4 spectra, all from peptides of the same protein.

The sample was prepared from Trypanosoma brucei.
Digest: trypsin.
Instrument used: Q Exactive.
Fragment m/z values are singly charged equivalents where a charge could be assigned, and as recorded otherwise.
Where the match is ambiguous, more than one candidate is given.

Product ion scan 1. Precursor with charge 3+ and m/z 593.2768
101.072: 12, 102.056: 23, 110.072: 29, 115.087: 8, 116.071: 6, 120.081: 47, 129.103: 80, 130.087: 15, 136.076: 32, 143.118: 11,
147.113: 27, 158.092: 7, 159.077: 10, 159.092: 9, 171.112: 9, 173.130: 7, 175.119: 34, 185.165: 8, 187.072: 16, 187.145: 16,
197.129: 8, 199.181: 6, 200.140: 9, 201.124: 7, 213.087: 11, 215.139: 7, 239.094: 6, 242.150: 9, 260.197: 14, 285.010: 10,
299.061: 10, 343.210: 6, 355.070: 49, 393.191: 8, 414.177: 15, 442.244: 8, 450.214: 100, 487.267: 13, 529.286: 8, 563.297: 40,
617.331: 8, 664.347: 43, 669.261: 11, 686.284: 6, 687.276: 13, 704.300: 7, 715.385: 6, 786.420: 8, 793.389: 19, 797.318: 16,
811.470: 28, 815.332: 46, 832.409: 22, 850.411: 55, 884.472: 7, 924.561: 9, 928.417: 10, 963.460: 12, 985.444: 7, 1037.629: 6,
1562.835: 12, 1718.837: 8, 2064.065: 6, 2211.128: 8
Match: EFHSGEQLGETLGMSR, probability 99%
Peak annotations:
450.214: y4
850.411: y8
120.081: Imm-F
815.332: b7
664.347: y6
563.297: y5
175.119: y1
110.072: Imm-H
102.056: a1
793.389: y7
797.318: b7-18
187.145: internal TL-28
187.072: internal GE
414.177: b3
687.276: b6
101.072: Imm-Q
143.118: internal LG-28
669.261: b6-18
928.417: b8
159.077: internal GE-28
242.150: internal QL
171.112: internal LG
393.191: y3
197.129: internal TL-18
215.139: internal TL
985.444: b9
158.092: y1-17

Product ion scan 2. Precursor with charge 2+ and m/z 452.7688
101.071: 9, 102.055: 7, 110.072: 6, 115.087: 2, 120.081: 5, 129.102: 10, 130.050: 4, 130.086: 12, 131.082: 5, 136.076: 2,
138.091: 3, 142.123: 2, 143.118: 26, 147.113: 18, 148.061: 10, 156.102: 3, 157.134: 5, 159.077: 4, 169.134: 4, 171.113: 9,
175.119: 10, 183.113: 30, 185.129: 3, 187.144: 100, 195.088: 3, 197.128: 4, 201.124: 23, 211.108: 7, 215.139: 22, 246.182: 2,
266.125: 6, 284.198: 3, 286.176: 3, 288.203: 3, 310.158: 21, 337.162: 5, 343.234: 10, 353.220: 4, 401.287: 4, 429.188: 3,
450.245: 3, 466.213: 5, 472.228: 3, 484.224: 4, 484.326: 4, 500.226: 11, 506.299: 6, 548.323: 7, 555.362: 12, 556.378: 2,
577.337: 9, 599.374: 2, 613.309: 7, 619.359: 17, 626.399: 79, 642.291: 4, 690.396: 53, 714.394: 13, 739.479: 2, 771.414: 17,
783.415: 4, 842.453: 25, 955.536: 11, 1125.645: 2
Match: TLAAM(+15.99)LIR, probability 99%
Peak annotations:
187.144: a2
626.399: y6-64
690.396: y6
215.139: b2
619.359: y5
555.362: y5-64
175.119: y1
548.323: y4
197.128: b2-18
484.326: y4-64
401.287: y3
288.203: y2
286.176: b3
739.479: y7-64

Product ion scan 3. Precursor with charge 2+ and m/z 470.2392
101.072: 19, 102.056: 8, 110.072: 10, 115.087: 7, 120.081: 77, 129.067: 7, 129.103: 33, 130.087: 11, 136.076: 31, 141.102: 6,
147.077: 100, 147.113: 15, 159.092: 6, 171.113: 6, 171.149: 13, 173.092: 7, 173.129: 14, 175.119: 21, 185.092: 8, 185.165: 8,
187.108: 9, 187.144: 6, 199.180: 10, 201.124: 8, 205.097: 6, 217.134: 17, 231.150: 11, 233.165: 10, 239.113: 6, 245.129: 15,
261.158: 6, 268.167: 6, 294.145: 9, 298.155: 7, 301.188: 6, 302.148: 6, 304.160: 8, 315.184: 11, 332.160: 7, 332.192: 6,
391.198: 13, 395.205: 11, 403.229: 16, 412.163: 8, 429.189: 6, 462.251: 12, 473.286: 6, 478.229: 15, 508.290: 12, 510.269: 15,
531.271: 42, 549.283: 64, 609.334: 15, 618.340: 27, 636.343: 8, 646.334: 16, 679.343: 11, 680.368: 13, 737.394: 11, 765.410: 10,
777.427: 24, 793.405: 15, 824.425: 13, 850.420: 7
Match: KWFSPFGA, probability 99%
Peak annotations:
147.077: y2
120.081: Imm-F
549.283: b4
531.271: b4-18
618.340: a5
217.134: internal PF-28
646.334: b5
245.129: internal PF
793.405: b6
478.229: y5
391.198: y4
462.251: b3
315.184: b2
765.410: a6
294.145: y3
185.092: internal SP
332.160: internal FSP
129.067: y2-18
298.155: b2-17
850.420: b7
159.092: Imm-W
205.097: internal FG

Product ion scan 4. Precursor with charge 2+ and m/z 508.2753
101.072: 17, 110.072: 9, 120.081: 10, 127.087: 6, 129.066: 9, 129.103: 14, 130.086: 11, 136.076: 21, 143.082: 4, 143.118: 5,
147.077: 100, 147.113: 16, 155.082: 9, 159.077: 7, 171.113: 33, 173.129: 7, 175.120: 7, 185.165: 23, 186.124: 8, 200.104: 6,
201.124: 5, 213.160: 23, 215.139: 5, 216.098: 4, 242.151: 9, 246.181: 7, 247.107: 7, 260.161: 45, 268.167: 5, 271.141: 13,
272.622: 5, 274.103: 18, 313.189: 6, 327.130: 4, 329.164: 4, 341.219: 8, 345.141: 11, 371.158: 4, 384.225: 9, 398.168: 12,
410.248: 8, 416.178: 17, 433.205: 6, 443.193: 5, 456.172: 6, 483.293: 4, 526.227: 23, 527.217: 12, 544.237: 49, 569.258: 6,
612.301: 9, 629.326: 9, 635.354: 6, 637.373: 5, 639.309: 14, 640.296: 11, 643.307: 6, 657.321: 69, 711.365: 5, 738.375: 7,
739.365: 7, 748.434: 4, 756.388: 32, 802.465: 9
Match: TGDAAQIVIGA, probability 99%
Peak annotations:
147.077: y2
657.321: b7
544.237: b6
260.161: y3
171.113: internal IG
756.388: b8
526.227: b6-18
185.165: internal IV-28
213.160: internal IV
274.103: b3
416.178: b5
101.072: Imm-Q
639.309: b7-18
271.141: internal AAQ
398.168: b5-18
640.296: b7-17
345.141: b4
129.066: y2-18
384.225: internal AAQI
629.326: a7
242.151: y3-18
341.219: y4-18
738.375: b8-18
159.077: b2
739.365: b8-17
313.189: internal AQI
200.104: internal AQ
143.118: internal IG-28
143.082: internal AA
327.130: b4-18

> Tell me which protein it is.
Bifunctional ligase/repressor BirA (birA, P06709, Escherichia coli).

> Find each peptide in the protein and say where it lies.
EFHSGEQLGETLGMSR (18-33), KWFSPFGA (122-129), TGDAAQIVIGA (195-205), TLAAMLIR (237-244).

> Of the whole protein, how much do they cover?
43 of 321 residues (13%).